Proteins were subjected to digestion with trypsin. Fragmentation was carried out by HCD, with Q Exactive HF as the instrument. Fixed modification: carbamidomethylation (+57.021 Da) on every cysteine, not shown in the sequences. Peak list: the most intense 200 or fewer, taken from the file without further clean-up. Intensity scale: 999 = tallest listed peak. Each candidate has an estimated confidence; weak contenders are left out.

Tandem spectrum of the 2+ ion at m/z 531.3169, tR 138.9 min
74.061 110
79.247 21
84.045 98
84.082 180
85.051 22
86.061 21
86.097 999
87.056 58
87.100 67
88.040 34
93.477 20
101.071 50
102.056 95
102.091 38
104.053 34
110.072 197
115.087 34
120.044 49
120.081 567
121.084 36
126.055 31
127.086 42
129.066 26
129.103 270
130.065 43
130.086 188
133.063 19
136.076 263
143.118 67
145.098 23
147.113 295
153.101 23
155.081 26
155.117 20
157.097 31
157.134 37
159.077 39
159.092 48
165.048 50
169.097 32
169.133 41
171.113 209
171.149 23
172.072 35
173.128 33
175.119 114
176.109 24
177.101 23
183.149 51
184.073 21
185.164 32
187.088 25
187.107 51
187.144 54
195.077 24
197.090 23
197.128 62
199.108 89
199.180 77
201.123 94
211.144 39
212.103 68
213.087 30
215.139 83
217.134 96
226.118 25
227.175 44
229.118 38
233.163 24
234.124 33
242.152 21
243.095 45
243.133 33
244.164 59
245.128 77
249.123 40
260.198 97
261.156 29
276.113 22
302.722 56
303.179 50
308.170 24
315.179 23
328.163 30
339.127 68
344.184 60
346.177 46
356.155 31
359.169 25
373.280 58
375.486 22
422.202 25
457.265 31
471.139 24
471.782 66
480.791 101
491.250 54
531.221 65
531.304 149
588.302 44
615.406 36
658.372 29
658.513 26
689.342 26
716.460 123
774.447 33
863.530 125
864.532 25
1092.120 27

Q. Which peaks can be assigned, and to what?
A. 74.061 a1; 84.045 imm. E-H2O; 84.082 imm. K-NH3; 86.097 imm. L/I; 87.100 imm. L/I 13C; 102.056 imm. E; 120.081 imm. F; 121.084 imm. F 13C; 129.103 y1-H2O; 130.086 y1-NH3; 147.113 y1; 171.113 a2; 187.144 internal TL-CO; 197.128 internal TL-H2O; 199.108 b2; 199.180 internal IL-CO; 215.139 internal TL; 217.134 internal PF-CO; 227.175 internal IL; 243.133 internal LE; 245.128 internal PF; 249.123 internal FT; 260.198 y2; 328.163 b3-H2O; 344.184 internal TLE; 346.177 b3; 373.280 y3; 457.265 internal TLEI; 471.782 y8-H2O^2; 480.791 y8^2; 491.250 internal FTLE; 588.302 internal PFTLE; 615.406 y5; 689.342 b6; 716.460 y6; 863.530 y7; 864.532 y7 13C

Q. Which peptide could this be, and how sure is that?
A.
#1 TPFTLEILK - high

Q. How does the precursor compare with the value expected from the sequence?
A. m/z (calc) = 531.3157; error = +2.3 ppm.